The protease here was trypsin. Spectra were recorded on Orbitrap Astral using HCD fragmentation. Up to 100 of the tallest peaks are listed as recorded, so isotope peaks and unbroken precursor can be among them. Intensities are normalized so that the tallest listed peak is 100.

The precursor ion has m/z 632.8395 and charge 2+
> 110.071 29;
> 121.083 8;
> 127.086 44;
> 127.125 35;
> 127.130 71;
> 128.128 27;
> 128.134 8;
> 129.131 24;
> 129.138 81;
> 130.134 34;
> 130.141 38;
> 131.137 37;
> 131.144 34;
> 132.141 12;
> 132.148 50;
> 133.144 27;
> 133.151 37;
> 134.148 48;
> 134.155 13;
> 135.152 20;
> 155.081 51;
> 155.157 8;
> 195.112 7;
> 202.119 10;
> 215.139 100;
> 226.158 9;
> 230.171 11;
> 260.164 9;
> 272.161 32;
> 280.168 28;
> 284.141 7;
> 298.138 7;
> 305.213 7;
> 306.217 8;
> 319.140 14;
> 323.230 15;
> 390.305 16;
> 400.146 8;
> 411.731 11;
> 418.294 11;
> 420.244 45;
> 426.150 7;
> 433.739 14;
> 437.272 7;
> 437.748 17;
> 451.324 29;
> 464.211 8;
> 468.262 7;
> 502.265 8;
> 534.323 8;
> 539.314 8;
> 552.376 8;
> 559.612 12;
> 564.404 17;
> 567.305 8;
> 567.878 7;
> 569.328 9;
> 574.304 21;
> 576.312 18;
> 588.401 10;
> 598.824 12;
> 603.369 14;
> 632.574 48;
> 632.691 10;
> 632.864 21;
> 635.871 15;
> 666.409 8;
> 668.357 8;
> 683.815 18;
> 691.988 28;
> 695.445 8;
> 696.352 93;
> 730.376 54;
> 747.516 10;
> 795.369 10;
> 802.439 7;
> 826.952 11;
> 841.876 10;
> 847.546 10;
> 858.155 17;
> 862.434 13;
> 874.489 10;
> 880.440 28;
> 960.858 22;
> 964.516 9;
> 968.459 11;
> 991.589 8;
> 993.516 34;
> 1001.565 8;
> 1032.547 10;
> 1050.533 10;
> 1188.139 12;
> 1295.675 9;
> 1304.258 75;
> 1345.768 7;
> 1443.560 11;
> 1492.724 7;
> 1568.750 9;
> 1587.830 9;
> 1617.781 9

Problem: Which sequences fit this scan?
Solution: (tmtpro)-DFEPSLGPV, near certain, 98%

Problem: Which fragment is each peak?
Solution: 127.125 tag reporter, 127.130 tag reporter, 128.128 tag reporter, 128.134 tag reporter, 129.131 tag reporter, 129.138 tag reporter, 130.134 tag reporter, 130.141 tag reporter, 131.137 tag reporter, 131.144 tag reporter, 132.141 tag reporter, 132.148 tag reporter, 133.144 tag reporter, 133.151 tag reporter, 134.148 tag reporter, 134.155 tag reporter, 135.152 tag reporter, 215.139 y2, 272.161 y3, 305.213 intact tag, 420.244 b1, 539.314 a2, 567.305 b2, 569.328 y6, 668.357 a3, 696.352 b3, 862.434 b5-H2O, 880.440 b5, 993.516 b6, 1032.547 b7-H2O, 1050.533 b7

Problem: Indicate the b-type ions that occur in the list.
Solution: b1, b2, b3, b5, b6 and b7.

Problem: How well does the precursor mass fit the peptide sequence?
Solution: m/z calculated: 632.8409. Resulting error: -2.1 ppm.

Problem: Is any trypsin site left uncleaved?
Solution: Zero.